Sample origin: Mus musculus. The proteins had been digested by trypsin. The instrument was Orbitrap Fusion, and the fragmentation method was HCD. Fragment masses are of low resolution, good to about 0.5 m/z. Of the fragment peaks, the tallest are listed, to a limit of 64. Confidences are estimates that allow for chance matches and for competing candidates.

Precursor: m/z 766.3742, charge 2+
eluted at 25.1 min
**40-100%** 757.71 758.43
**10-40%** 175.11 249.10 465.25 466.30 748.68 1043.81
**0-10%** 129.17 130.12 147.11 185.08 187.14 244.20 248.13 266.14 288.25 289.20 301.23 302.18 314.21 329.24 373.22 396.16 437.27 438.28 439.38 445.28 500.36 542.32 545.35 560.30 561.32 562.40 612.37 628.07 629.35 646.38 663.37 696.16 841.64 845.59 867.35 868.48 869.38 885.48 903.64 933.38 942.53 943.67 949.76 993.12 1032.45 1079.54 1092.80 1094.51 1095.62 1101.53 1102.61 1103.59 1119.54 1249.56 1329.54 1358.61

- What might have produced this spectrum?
  QHFSFPLDDRNR - 0.99

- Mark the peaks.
  175.11 is y1, 445.28 is y3, 560.30 is y4, 885.48 is y7, 1032.45 is y8, 1119.54 is y9, 266.14 is b2, 500.36 is b4, 542.32 is y4-18, 867.35 is y7-18, 868.48 is y7-17, 1101.53 is y9-18, 1102.61 is y9-17, 1249.56 is y10-17, 248.13 is b2-18, 249.10 is b2-17, 396.16 is b3-17, 629.35 is b5-18, 1329.54 is a11, 757.71 is parent-18^2, 561.32 is y4+i, 869.38 is y7-17+i, 1103.59 is y9-17+i

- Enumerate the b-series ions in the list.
  b2 and b4.

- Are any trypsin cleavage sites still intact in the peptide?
  1, C-terminal to R10.